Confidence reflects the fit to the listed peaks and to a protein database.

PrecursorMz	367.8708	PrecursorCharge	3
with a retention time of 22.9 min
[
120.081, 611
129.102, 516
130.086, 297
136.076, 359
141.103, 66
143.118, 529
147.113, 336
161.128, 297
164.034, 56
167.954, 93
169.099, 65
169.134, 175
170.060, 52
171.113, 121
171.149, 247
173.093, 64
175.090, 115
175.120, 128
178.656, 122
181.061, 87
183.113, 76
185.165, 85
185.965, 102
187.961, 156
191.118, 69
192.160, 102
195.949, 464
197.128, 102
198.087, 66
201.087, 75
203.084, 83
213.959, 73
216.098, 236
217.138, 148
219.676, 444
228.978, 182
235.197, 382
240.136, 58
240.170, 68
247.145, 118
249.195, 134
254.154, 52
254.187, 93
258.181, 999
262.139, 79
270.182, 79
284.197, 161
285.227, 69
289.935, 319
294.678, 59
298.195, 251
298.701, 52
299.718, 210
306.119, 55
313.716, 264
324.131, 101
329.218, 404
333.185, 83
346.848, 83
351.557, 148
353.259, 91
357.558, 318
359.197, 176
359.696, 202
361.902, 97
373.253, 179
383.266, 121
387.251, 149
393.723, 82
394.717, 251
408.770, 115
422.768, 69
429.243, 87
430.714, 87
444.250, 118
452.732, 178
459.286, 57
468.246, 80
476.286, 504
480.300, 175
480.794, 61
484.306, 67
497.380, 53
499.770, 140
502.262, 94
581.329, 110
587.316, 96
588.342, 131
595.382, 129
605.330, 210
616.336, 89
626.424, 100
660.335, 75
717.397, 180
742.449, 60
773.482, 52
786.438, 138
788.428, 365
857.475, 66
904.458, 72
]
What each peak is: y1 (147.113), y2 (262.139), y3 (359.197), y5 (616.336), y7 (786.438), y7^2 (393.723), y8 (857.475), y8^2 (429.243), y1-18 (129.102), y1-17 (130.086), a2 (217.138)
Candidate peptides:
- IMAGIEKPDK (confidence 0.90)
Modifications: none
Calculated monoisotopic mass: 1100.5900 Da
Precursor mass error: +0.5 ppm
Matched intensity: 12%
Bonds covered: 6 of 9
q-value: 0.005
Observed mass: 1100.591 Da
Residues the ladder does not order: I1-M2, G4-I5, E6-K7

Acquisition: Sample details: organism: Metallosphaera javensis; material: whole cells; treatment: none (host monoculture). Proteins were digested with trypsin. Which instrument and fragmentation? Orbitrap Exploris 480 and HCD.